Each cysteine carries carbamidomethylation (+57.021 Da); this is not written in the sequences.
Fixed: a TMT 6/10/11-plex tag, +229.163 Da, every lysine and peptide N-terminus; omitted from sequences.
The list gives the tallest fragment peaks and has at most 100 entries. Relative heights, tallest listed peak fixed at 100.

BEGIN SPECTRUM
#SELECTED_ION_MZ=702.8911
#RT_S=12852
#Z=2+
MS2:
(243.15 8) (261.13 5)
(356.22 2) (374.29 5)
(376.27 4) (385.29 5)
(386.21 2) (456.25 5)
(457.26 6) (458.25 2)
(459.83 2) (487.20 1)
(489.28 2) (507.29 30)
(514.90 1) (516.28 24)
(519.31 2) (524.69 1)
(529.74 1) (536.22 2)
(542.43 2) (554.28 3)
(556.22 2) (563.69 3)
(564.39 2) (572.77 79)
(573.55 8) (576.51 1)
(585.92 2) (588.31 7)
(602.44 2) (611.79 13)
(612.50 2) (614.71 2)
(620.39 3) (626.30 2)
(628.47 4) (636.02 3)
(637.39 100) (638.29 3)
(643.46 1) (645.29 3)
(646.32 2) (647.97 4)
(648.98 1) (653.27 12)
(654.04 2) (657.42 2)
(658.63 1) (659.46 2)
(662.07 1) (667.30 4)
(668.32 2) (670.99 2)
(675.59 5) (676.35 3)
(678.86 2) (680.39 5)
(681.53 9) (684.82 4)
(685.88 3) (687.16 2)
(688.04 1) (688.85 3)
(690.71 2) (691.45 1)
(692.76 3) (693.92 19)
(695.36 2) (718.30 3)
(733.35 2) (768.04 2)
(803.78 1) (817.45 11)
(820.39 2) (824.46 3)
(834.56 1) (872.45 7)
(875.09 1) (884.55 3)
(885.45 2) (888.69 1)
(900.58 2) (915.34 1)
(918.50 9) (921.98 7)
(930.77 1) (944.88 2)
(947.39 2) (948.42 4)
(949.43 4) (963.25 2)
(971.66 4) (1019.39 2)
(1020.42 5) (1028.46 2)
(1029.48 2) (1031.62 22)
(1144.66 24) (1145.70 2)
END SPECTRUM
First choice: GTSNEVTLLEL [almost certain, 99%]
Chemical formula: C58[13C]4H106N13[15N]O22; Theoretical neutral mass: 1403.7711 Da; Share of listed intensity explained: 21%; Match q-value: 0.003; Protein match: Thiol S-methyltransferase TMT1B (Tmt1b, Q562C4); Taxon: Rattus norvegicus; Specificity: one end was not made by the enzyme; Order not shown by the fragments: G1-E5, E10-L11
Identified fragments:
- 243.15: y2-18
- 261.13: y2
- 356.22: y3-18
- 374.29: y3
- 457.26: b3-18
- 458.25: b3-18 iso1
- 588.31: y5
- 693.92: precursor-18^2+
- 718.30: b5
- 817.45: b6
- 918.50: b7
- 1031.62: b8
- 1144.66: b9
- 1145.70: b9 iso1

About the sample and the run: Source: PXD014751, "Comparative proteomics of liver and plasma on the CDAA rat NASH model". Sample source (organism): Rattus norvegicus. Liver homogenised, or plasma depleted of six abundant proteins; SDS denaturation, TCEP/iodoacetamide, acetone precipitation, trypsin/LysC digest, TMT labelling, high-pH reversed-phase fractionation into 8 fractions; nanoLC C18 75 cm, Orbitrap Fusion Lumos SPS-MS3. Proteolytic enzyme: trypsin. The measurements used Orbitrap Fusion Lumos as the mass spectrometer and CID for fragmentation. Expect fragment mass errors of up to 0.5 m/z.